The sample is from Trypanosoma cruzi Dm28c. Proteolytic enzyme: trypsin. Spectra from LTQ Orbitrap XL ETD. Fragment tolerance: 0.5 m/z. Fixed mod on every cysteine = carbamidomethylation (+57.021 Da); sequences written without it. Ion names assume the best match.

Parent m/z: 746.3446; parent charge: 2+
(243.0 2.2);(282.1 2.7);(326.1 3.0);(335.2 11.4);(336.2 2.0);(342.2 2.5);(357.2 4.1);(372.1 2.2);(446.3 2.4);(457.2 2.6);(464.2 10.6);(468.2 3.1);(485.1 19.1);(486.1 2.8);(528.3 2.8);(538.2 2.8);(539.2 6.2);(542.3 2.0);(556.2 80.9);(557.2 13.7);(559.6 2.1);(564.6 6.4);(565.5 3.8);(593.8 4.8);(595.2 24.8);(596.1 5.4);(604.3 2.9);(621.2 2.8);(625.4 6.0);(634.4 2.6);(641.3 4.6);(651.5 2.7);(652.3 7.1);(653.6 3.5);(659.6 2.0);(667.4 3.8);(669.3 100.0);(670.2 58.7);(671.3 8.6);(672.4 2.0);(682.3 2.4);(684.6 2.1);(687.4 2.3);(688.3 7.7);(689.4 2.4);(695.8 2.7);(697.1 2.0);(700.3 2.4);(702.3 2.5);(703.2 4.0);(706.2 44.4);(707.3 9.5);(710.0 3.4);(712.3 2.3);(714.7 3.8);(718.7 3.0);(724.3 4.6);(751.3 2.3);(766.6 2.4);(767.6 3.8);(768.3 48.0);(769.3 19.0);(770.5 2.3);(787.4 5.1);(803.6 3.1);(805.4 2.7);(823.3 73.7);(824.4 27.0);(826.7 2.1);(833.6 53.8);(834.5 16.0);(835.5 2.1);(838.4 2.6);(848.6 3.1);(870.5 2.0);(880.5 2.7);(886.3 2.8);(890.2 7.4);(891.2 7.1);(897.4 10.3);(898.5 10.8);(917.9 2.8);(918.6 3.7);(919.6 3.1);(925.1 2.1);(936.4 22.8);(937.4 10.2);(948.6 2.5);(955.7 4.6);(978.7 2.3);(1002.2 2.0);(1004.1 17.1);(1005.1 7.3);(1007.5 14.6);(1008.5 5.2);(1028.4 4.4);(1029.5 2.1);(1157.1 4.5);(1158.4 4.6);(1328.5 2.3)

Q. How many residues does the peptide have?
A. 13 residues in total.

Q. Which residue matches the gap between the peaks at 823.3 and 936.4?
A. That is a gap of 113.1, so it matches leucine or isoleucine (L/I) (residue mass 113.1).

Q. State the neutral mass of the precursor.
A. Take the m/z, subtract 1.00728, multiply what remains by 2, and you get 1490.675 Da.

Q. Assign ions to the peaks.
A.
  335.2 y3
  464.2 y4
  595.2 y5
  724.3 y6
  823.3 y7
  936.4 y8
  1007.5 y9
  243.0 b2
  357.2 b3
  485.1 b4
  556.2 b5
  669.3 b6
  768.3 b7
  897.4 b8
  1028.4 b9
  706.2 y6-H2O
  805.4 y7-H2O
  468.2 b4-NH3
  538.2 b5-H2O
  539.2 b5-NH3
  652.3 b6-NH3
  751.3 b7-NH3
  1328.5 b12-NH3
  457.2 a4
  528.3 a5
  641.3 a6
  486.1 b4 isotope
  557.2 b5 isotope
  596.1 y5 isotope
  769.3 b7 isotope
  824.4 y7 isotope
  937.4 y8 isotope
  1008.5 y9 isotope
  1029.5 b9 isotope

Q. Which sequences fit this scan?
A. (pyro)-QMNQALVEMESTK, 0.99

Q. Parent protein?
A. RNA-binding protein (TCDM_05647, V5BDL5), residues 111 to 123.

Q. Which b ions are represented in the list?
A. b2, b3, b4, b5, b6, b7, b8 and b9.